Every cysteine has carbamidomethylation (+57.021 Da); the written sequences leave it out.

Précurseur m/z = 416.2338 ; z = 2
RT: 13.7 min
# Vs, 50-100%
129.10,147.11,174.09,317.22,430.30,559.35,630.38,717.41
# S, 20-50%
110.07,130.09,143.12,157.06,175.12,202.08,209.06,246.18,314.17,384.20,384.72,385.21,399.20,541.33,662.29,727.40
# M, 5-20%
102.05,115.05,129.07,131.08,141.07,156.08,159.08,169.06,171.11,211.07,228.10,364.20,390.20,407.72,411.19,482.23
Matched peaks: 147.11 -> y1+ +K, 246.18 -> y2+ +V, 317.22 -> y3+ +A, 430.30 -> y4+ +L, 559.35 -> y5+ +E, 630.38 -> y6+ +A, 717.41 -> y7+ +S, 202.08 -> b2+ +NS, 129.10 -> y1-H2O+, 130.09 -> y1-NH3+, 541.33 -> y5-H2O+, 174.09 -> a2+, 407.72 -> precursor-NH3++, 131.08 -> internal SA-CO, 141.07 -> internal SA-H2O, 143.12 -> internal AV-CO, 159.08 -> internal SA, 171.11 -> internal AV, 314.17 -> internal AEL, 385.21 -> internal AELA, 102.05 -> immonium E
ID: NSAELAVK (prob. 99%)
Modified residues: none
Calculated monoisotopic mass: 830.4498 Da
Mass error: +3.9 ppm
Share of listed intensity explained: 70%
Protein: Branched-chain amino acid ABC transporter substrate-binding protein (C0Q91_25565, A0A2A2UM29)
Location: 63-70
Neutral mass: 830.453 Da
Order not shown by the fragments: none

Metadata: Protein cleavage by trypsin. Spectra were recorded on Orbitrap Exploris 480 using HCD fragmentation.